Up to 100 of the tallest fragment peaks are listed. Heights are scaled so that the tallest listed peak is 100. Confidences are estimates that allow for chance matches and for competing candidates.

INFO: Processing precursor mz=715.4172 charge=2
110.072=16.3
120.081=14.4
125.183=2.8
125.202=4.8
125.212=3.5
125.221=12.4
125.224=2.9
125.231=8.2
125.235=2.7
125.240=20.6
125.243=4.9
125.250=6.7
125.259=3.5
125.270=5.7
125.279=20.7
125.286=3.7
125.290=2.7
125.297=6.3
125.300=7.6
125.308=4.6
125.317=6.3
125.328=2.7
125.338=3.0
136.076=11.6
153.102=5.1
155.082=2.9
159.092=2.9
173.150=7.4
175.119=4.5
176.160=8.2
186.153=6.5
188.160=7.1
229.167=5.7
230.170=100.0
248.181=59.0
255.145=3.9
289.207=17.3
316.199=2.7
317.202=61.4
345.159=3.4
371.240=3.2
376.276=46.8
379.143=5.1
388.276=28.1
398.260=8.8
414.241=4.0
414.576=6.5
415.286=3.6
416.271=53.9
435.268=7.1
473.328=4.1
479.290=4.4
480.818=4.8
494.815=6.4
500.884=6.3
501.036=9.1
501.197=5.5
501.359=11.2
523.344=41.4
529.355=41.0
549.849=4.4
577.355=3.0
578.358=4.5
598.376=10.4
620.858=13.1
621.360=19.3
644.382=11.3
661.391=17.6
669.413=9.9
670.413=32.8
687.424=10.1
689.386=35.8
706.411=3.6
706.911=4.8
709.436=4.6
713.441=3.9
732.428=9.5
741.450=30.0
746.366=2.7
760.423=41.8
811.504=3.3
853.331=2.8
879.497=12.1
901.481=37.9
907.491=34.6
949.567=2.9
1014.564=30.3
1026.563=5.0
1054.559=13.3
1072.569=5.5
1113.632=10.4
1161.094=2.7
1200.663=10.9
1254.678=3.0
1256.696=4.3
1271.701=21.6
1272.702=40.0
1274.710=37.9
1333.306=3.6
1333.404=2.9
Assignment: (tmt)-SVLC(cam)AFFK(tmt), probability 0.99
PTMs: a TMT 6/10/11-plex tag on the N-terminus, carbamidomethylation on C4 and a TMT 6/10/11-plex tag on K8
Chemical formula: C62[13C]8H110N12[15N]2O15S
Mass error: -0.4 ppm
Matched intensity: 56%
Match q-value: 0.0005
Taxon: Gadus morhua
Precursor neutral mass: 1428.820 Da
Stretches of unproven order: none
Fragment annotation:
| m/z | ion |
|---|---|
| 376.28 | y1+ |
| 523.34 | y2+ |
| 670.41 | y3+ |
| 741.45 | y4+ |
| 901.48 | y5+ |
| 1014.56 | y6+ |
| 1113.63 | y7+ |
| 317.20 | b1+ |
| 416.27 | b2+ |
| 529.36 | b3+ |
| 689.39 | b4+ |
| 760.42 | b5+ |
| 907.49 | b6+ |
| 1054.56 | b7+ |
| 398.26 | b2-H2O+ |
| 289.21 | a1+ |
| 388.28 | a2+ |
| 501.36 | a3+ |
| 661.39 | a4+ |
| 732.43 | a5+ |
| 879.50 | a6+ |
| 1026.56 | a7+ |
| 706.41 | precursor-H2O++ |
| 706.91 | precursor-NH3++ |
| 345.16 | int. LC(cam)A |
| 379.14 | int. C(cam)AF |
| 120.08 | F immonium |
| 230.17 | intact tag |

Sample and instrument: Sample species: Gadus morhua. Sample details: material: liver. Digestion protease: trypsin. Fragmentation was carried out by HCD, with Q Exactive as the instrument.